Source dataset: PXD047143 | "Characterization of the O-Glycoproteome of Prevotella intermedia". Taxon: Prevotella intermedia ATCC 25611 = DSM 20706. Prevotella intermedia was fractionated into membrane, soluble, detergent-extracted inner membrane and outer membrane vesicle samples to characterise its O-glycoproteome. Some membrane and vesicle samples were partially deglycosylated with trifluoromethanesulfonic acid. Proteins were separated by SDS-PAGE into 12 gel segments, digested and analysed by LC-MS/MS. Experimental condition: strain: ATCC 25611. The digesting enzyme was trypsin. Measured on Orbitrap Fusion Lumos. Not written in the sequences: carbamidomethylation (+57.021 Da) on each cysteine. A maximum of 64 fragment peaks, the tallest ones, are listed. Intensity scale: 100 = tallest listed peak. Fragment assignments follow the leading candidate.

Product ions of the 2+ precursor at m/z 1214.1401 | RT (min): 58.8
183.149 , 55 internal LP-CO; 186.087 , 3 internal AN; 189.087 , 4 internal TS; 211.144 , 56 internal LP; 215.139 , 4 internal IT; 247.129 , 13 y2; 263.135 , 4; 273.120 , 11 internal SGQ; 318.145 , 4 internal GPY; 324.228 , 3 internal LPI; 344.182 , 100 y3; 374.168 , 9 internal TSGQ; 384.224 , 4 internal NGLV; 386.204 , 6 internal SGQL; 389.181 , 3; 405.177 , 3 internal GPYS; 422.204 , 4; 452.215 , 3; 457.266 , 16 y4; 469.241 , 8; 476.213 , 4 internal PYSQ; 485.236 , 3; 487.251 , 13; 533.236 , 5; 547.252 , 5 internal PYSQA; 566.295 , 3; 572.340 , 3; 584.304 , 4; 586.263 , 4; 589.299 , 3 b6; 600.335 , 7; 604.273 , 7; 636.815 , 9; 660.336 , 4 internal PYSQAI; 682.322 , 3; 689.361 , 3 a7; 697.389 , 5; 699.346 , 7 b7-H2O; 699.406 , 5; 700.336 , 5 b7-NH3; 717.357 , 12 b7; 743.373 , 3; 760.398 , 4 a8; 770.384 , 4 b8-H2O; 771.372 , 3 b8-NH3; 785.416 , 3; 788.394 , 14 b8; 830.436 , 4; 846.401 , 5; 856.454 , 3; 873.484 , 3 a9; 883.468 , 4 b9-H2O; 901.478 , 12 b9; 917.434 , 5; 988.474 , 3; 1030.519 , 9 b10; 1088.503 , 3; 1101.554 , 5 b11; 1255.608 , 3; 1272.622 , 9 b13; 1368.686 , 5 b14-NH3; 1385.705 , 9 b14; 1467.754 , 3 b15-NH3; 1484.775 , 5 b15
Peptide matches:
  AIGPYSQAIEANGLVITSGQLPID 99%
Modified residues: none
Theoretical neutral mass: 2426.2693 Da
Intensity explained: 77%
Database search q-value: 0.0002
Peptide ends: one end was not made by the enzyme